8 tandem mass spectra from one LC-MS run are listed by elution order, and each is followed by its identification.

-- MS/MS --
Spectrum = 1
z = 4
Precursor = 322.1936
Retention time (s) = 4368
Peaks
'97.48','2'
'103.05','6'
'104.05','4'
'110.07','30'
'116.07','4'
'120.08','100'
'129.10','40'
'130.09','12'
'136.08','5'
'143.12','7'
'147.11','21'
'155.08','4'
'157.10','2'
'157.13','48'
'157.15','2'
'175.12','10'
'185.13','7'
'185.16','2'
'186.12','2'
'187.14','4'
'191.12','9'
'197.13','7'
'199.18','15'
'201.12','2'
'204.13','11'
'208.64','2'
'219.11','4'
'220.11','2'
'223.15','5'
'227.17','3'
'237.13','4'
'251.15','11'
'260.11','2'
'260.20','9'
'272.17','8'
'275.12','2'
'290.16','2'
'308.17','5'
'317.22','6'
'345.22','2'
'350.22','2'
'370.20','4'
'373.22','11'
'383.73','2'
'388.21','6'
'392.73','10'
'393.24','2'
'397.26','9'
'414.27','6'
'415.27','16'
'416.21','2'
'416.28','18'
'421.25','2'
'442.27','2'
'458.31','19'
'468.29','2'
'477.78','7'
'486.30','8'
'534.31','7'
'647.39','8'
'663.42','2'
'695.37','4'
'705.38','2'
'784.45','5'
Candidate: AIFAVHLHHLK - 0.99
Mods: none
Theoretical neutral mass: 1284.7455 Da
Protein: Mitochondrial inner membrane m-AAA protease component YTA12 (YTA12, P40341)
Ions assigned:
imm(F): 120.08
a2: 157.13
y1-H2O: 129.10
imm(H): 110.07
y1: 147.11
y1-NH3: 130.09
int(HL): 251.15
y6++: 392.73
int(FA-CO): 191.12
y3: 397.26
y2: 260.20
y5: 647.39
y4: 534.31
b2: 185.13
y8++: 477.78
int(HLH): 388.21
int(AVH): 308.17
y6: 784.45
int(HL-CO): 223.15
int(VH): 237.13
int(FA): 219.11
int(HH): 275.12
y7++: 442.27
int(VHL): 350.22

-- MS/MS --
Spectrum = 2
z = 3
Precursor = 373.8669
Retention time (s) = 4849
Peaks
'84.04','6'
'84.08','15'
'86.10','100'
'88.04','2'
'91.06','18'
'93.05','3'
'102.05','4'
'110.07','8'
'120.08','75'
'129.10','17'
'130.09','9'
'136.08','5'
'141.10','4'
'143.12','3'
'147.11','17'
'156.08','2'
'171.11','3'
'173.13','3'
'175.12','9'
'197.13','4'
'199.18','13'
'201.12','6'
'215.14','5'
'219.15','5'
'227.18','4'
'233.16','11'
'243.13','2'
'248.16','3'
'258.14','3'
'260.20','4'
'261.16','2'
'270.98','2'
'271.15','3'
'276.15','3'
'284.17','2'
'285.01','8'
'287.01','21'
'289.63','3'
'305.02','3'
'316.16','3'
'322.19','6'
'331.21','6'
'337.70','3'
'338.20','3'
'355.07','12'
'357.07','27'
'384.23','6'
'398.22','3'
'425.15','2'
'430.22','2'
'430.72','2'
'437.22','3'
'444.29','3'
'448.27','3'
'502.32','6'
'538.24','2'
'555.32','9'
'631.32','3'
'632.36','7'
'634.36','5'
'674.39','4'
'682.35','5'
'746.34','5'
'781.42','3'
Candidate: FLLDHM[Oxidation]SLK - 0.99
Mods: oxidation on M6
Theoretical neutral mass: 1118.5794 Da
Protein: Rho-GTPase-activating protein RGD2 (RGD2, P43556)
Ions assigned:
imm(L/I): 86.10
imm(F): 120.08
y1: 147.11
y1-H2O: 129.10
imm(K-NH3): 84.08
int(LL-CO): 199.18
a2: 233.16
y1-NH3: 130.09
imm(H): 110.07
int(SL): 201.12
y6-CH4SO: 682.35
y6: 746.34
y2: 260.20
int(LL): 227.18
y5: 631.32
y7-CH4SO++: 398.22
y5++: 316.16
int(SL-CO): 173.13
imm(D): 88.04
y7++ 13C: 430.72
b2: 261.16
y7++: 430.22
y5-CH4SO++: 284.17

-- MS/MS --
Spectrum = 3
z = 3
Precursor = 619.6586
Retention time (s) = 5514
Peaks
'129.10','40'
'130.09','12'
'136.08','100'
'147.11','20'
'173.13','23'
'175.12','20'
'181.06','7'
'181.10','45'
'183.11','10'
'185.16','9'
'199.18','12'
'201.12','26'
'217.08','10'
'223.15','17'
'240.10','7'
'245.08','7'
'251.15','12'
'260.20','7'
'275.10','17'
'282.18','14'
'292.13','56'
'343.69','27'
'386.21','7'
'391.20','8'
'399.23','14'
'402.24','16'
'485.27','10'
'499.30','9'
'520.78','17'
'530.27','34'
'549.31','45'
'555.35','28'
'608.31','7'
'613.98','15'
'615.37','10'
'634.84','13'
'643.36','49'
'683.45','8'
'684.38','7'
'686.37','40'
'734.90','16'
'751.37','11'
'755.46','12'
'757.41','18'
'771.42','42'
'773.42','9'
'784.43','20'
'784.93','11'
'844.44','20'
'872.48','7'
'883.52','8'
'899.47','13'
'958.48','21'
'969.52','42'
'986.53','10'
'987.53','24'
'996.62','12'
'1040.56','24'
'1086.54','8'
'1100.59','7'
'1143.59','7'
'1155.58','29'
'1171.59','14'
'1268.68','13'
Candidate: RLEMLQQNSAHFLNR - 0.99
Mods: none
Theoretical neutral mass: 1855.9475 Da
Protein: Midasin (MDN1, Q12019)
Ions assigned:
b5: 643.36
y4: 549.31
b6: 771.42
y5: 686.37
b4: 530.27
y5++: 343.69
y8: 958.48
y7: 844.44
y1: 175.12
y6: 757.41
y3: 402.24
prec-NH3+++: 613.98
b3: 399.23
b10: 1171.59
b7: 899.47
a5: 615.37
y9: 1086.54
b6++: 386.21
a10: 1143.59

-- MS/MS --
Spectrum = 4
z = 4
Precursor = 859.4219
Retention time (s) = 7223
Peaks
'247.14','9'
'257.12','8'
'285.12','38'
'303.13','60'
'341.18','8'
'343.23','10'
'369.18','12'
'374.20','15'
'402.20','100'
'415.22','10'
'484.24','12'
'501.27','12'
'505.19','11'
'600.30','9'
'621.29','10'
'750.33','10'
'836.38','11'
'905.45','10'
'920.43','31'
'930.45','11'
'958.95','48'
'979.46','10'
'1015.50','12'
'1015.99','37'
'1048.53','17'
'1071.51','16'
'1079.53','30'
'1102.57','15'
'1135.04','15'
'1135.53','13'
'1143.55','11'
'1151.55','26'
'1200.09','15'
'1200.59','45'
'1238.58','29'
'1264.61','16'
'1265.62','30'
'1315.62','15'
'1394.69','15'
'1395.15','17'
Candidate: SSQVVFSATELQQLTQQSHATDKGIEGSENSK - 0.90
Mods: none
Theoretical neutral mass: 3433.6597 Da
Protein: Chromatin structure-remodeling complex protein RSC14 (LDB7, P38210)
Ions assigned:
b4: 402.20
b3: 303.13
y18++: 958.95
b3-H2O: 285.12
y9: 920.43
y20++: 1079.53
y10: 1048.53
y12: 1264.61
a4: 374.20
y21-NH3++: 1135.04
y22++: 1200.09
b5: 501.27
y19++: 1015.50
b5-NH3: 484.24
y21++: 1143.55
int(ATEL): 415.22
y7: 750.33
y6: 621.29
int(VF): 247.14

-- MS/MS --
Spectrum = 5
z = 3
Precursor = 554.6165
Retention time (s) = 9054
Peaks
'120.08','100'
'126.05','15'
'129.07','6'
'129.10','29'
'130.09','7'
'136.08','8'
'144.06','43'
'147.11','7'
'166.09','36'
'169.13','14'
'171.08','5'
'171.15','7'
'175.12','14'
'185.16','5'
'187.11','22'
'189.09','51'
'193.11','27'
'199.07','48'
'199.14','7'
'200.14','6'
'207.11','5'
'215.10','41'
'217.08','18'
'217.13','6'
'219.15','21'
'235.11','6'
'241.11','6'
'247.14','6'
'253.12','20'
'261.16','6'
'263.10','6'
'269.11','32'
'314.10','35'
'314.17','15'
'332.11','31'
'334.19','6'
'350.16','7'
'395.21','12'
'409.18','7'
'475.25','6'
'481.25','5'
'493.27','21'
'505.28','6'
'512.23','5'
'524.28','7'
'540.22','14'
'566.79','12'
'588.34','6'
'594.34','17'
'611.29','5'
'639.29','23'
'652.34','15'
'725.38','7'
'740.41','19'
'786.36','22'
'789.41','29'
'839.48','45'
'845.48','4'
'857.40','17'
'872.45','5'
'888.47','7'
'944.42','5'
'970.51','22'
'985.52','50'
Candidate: DTDVVFPVHFLMNK - 0.99
Mods: none
Theoretical neutral mass: 1660.8283 Da
Protein: Nucleoporin NUP157 (NUP157, P40064)
Ions assigned:
imm(F): 120.08
a2: 189.09
y8: 985.52
b2-H2O: 199.07
int(DV): 215.10
b3-H2O: 314.10
b3: 332.11
y6: 789.41
y1-H2O: 129.10
int(DV-CO): 187.11
y8++: 493.27
int(VF-CO): 219.15
b2: 217.08
int(PVHFL): 594.34
y5: 652.34
int(DVV): 314.17
y9++: 566.79
y6++: 395.21
int(VV-CO): 171.15
int(PVHFLM): 725.38
y1: 147.11
y7: 888.47
int(VV): 199.14
y1-NH3: 130.09
y2: 261.16
int(VF): 247.14
y4: 505.28
int(PVH): 334.19
b5-H2O: 512.23
int(FPVH): 481.25

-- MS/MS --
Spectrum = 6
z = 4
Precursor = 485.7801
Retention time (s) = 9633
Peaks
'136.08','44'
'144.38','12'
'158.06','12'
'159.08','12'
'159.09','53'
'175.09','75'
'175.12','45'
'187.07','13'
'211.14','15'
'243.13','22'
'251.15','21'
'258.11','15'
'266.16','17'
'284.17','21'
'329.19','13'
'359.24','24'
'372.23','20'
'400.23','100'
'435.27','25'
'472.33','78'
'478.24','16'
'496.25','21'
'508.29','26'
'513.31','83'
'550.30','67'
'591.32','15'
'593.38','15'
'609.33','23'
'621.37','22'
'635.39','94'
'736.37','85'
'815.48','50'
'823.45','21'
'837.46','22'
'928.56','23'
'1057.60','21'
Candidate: RATAIADALELSFALIHK - 0.90
Mods: none
Theoretical neutral mass: 1939.0891 Da
Protein: Ribose-phosphate pyrophosphokinase 5 (PRS5, Q12265)
Ions assigned:
b4: 400.23
b5: 513.31
y7: 815.48
y8: 928.56
y11++: 621.37
y9: 1057.60
y2: 284.17
a4: 372.23
y2-H2O: 266.16
int(ADA): 258.11
b3: 329.19
Likely interfering peptide: GHSITLLWDIFR [z=3] - y1 175.12, y3 435.27, b5 496.25, y4 550.30, b6 609.33, y5 736.37

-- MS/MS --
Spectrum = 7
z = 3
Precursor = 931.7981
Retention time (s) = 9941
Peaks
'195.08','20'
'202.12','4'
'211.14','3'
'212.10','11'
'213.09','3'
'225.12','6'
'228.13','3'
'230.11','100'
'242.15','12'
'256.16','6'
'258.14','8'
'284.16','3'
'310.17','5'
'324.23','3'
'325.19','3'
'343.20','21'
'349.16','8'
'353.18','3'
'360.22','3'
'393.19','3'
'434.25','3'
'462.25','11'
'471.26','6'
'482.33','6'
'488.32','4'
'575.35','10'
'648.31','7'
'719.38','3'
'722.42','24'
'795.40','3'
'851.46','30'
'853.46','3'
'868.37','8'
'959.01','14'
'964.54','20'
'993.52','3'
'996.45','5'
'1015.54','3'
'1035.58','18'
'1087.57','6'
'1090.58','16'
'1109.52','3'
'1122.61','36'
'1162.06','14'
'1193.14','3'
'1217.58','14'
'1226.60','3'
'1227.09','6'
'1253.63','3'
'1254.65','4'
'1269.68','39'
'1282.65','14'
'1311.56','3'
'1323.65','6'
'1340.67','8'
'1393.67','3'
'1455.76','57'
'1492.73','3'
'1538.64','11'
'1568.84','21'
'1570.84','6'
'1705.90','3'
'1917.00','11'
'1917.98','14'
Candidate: TQLQC[Methylthio]SGLPNHLWFSAIEFSTIVR - 0.99
Mods: methylthio (MMTS) blocking on C5
Theoretical neutral mass: 2792.3778 Da
Ions assigned:
b2: 230.11
y12: 1455.76
y11: 1269.68
y10: 1122.61
y7: 851.46
y6: 722.42
y13: 1568.84
b3: 343.20
y8: 964.54
y9: 1035.58
y22++: 1282.65
y16++: 959.01
y20++: 1162.06
y21-NH3++: 1217.58
int(QL): 242.15
b2-H2O: 212.10
y16: 1917.00
int(LPNH): 462.25
y5: 575.35
int(SGL): 258.14
int(PNH): 349.16
y19++: 1087.57
b4: 471.26
a2: 202.12
y4: 488.32
y14++: 853.46
int(LP): 211.14
b2-NH3: 213.09
y12-H2O++: 719.38
y17++: 1015.54
y14: 1705.90
b3-H2O: 325.19

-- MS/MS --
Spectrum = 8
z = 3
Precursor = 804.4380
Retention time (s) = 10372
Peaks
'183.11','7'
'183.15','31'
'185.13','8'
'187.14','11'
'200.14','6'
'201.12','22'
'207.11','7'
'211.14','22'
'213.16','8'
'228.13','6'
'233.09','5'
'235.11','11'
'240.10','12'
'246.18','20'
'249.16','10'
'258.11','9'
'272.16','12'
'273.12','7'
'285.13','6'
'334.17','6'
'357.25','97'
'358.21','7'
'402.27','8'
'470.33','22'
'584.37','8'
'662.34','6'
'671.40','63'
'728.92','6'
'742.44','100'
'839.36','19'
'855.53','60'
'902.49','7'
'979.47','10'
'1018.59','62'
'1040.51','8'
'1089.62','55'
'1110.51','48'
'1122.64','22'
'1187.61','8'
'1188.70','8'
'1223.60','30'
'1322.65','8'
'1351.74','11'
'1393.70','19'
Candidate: FKGDYNNISALVAYIASNLPIK - 0.99
Mods: none
Theoretical neutral mass: 2410.2896 Da
Protein: Serine/threonine-protein kinase RIO1 (RIO1, Q12196)
Ions assigned:
y7: 742.44
y3: 357.25
y6: 671.40
y9: 1018.59
y8: 855.53
y10: 1089.62
b10: 1110.51
int(LP-CO): 183.15
b11: 1223.60
int(LP): 211.14
int(IS): 201.12
y4: 470.33
b13: 1393.70
b7: 839.36
int(ISA): 272.16
int(AY): 235.11
y5: 584.37
int(LV): 213.16
y11: 1188.70
int(AL): 185.13
b12: 1322.65
int(AY-CO): 207.11
int(ASN): 273.12
int(IS-H2O): 183.11
int(NI-CO): 200.14
int(VAY): 334.17
int(NI): 228.13

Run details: Sample source (organism): Saccharomyces cerevisiae. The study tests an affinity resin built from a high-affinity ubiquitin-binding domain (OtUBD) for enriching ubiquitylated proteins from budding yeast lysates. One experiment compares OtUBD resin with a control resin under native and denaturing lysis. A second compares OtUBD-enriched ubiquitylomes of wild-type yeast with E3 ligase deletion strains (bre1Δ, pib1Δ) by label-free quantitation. Experimental condition: material: whole cell lysate, affinity pulldown eluate; medium: YPD; time: mid-exponential phase. The digesting enzyme was trypsin. Which instrument? Q Exactive.